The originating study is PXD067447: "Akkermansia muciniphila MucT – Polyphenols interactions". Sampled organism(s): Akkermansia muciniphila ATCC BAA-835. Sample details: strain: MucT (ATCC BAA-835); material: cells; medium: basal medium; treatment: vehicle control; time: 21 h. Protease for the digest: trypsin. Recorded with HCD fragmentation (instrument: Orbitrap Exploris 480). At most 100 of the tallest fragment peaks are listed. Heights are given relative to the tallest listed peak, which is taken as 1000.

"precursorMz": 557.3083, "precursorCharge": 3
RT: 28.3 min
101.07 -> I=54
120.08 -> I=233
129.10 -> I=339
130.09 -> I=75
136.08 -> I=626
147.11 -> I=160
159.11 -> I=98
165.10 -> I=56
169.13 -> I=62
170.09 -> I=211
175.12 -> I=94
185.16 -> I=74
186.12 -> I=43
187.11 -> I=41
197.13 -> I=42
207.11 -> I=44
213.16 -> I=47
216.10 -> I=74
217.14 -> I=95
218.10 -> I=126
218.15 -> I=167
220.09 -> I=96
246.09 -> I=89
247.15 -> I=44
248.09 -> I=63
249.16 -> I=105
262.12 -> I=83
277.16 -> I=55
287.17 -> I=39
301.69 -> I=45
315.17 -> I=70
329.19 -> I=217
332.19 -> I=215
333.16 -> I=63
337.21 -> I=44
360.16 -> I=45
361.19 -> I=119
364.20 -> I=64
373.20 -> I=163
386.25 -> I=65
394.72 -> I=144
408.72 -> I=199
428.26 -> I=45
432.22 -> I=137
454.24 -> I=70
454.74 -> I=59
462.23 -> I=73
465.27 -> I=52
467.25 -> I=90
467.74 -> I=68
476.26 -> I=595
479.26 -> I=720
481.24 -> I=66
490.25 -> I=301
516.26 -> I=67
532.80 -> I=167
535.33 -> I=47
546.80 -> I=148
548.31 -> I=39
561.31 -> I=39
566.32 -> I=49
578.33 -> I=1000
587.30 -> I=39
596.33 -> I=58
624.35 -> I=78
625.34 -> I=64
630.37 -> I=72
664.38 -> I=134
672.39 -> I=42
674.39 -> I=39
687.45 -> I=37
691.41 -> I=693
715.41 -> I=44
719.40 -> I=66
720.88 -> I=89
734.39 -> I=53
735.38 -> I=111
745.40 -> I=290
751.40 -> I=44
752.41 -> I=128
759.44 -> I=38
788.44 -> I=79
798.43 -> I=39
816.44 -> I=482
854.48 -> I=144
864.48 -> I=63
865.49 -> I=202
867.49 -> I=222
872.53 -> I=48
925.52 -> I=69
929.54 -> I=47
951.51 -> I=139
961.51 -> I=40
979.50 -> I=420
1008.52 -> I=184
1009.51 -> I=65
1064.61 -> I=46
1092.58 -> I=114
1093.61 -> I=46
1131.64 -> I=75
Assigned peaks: [(147.11, "y1 +K"), (218.15, "y2 +A"), (332.19, "y3 +N"), (479.26, "y4 +F"), (578.33, "y5 +V"), (691.41, "y6 +L"), (854.48, "y7 +Y"), (925.52, "y8 +A"), (720.88, "y12²⁺"), (386.25, "b3 +TKR"), (630.37, "b5 +PF"), (745.40, "b6 +D"), (373.20, "b6²⁺"), (816.44, "b7 +A"), (408.72, "b7²⁺"), (979.50, "b8 +Y"), (490.25, "b8²⁺"), (1092.58, "b9 +L"), (546.80, "b9²⁺"), (596.33, "b10²⁺ +V"), (129.10, "y1-H2O"), (130.09, "y1-NH3"), (315.17, "y3-NH3"), (561.31, "y5-NH3"), (674.39, "y6-NH3"), (364.20, "b6-H2O²⁺"), (798.43, "b7-H2O"), (481.24, "b8-H2O²⁺"), (788.44, "a7"), (951.51, "a8"), (185.16, "int LV-CO"), (213.16, "int LV"), (247.15, "int VF"), (249.16, "int YL-CO"), (262.12, "int FN"), (277.16, "int YL"), (333.16, "int FNA"), (361.19, "int VFN"), (432.22, "int VFNA"), (516.26, "int RPFD"), (120.08, "Imm-F"), (136.08, "Imm-Y")]
Potential peptides:
* TKRPFDAYLVFNAK | very strong, 99%
Intensity explained: 62%
Cleavages seen: 11 of 13
Source protein: DNA topoisomerase (Amuc_0898, B2UQJ6)
Residues: 801-814
Species: Akkermansia muciniphila
Observed mass: 1668.903 Da